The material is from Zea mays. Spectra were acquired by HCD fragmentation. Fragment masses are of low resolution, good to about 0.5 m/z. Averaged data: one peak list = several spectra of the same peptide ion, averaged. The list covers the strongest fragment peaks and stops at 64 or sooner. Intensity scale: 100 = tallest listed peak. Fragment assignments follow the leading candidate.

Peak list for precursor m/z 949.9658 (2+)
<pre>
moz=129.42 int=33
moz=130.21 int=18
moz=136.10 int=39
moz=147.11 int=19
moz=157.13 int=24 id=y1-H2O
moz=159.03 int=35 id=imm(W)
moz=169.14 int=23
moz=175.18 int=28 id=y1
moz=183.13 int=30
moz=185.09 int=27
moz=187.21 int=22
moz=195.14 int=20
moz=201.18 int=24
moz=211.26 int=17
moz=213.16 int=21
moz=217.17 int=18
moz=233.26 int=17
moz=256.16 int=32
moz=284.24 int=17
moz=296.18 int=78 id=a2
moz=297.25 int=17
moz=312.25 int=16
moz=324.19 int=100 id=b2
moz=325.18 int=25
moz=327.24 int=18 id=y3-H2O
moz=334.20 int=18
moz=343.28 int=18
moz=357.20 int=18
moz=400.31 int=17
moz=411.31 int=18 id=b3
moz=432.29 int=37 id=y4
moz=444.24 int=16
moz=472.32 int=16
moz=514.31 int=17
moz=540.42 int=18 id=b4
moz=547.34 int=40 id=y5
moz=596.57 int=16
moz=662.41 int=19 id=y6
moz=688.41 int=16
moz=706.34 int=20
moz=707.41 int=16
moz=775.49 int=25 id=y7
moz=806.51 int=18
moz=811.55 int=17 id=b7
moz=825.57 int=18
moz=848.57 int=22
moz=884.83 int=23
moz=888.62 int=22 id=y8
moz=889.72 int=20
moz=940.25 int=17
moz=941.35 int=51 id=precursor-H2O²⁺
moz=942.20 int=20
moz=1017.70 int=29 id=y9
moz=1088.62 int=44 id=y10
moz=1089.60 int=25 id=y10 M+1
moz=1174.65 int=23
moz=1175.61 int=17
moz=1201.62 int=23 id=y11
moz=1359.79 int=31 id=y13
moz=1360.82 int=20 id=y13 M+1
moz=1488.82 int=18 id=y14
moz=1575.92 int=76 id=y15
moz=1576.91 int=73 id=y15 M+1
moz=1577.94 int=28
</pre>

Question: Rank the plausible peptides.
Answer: HWSEGTLAEIIDDSLGR 99%

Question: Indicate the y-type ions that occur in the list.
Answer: y1, y4, y5, y6, y7, y8, y9, y10, y11, y13, y14 and y15.

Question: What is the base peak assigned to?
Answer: Identity of m/z 324.19: b2 - the first 2 residues (HW), charge 1+.

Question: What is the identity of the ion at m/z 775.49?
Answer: The identity of the m/z 775.49 peak is y7: the last 7 residues (IDDSLGR), charge 1+.

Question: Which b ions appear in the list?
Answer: b2, b3, b4 and b7.